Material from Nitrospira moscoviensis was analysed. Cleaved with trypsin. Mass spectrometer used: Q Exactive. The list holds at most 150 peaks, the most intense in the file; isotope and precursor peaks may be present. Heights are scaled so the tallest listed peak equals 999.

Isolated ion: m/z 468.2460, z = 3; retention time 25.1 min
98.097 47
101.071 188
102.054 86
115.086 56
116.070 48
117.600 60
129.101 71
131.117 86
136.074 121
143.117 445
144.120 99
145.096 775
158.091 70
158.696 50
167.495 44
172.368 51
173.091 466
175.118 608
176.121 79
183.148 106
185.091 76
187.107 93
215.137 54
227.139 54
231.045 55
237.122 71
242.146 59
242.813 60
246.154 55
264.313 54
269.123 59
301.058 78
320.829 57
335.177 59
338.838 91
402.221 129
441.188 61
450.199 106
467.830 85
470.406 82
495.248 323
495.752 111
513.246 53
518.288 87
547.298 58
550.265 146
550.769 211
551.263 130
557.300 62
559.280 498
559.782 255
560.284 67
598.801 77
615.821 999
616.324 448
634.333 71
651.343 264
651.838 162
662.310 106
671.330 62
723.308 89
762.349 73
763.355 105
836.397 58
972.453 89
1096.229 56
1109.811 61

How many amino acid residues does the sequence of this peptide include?
The peptide is 12 residues long.

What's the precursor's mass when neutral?
1401.716 Da, from (m/z − 1.00728) × 3.

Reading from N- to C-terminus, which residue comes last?
R, that is, arginine.

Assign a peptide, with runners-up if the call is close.
TALQGERETLER
Probability correct: 0.99

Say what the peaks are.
[(175.118, "y1"), (518.288, "y4"), (402.221, "y6++"), (495.248, "y8++"), (559.280, "y9++"), (615.821, "y10++"), (651.343, "y11++"), (173.091, "b2"), (158.091, "y1-NH3"), (550.769, "y9-NH3++"), (145.096, "a2"), (215.137, "TL internal"), (242.146, "LQ internal"), (101.071, "Q immonium"), (102.054, "E immonium"), (176.121, "y1 M+1"), (495.752, "y8++ M+1"), (559.782, "y9++ M+1"), (560.284, "y9++ M+2"), (616.324, "y10++ M+1")]

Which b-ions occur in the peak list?
b2.

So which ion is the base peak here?
m/z 615.821 is labelled y10++, which refers to the last 10 residues (LQGERETLER), charge 2+.

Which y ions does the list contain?
y1, y4, y6, y8, y9, y10 and y11.